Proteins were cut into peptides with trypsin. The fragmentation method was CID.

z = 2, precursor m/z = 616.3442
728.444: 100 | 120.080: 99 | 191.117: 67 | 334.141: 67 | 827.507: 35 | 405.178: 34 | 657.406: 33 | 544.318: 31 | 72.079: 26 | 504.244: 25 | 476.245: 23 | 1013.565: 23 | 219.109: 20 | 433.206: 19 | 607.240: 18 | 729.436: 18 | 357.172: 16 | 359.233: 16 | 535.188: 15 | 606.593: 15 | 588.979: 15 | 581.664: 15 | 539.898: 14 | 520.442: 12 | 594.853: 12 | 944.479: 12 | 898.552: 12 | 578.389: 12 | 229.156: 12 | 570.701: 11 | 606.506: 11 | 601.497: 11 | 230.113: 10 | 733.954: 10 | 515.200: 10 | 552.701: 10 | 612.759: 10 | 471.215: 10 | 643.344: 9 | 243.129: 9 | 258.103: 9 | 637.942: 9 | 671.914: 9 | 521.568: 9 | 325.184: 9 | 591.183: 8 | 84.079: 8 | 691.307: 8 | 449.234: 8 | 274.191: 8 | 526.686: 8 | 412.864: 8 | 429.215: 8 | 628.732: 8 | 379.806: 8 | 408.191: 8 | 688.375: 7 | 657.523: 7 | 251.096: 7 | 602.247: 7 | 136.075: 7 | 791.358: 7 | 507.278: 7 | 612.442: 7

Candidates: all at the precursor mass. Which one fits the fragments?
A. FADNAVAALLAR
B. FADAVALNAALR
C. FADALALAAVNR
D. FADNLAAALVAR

B, namely FADAVALNAALR.

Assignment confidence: confident
Peak assignments: V immonium (72.079); F immonium (120.080); a2 (191.117); b2 (219.109); b3 (334.141); y3 (359.233); b4 (405.178); a5 (476.245); b5 (504.244); y5 (544.318); y6 (657.406); b7 (688.375); y7 (728.444); y8 (827.507); y9 (898.552); b10 (944.479); y10 (1013.565)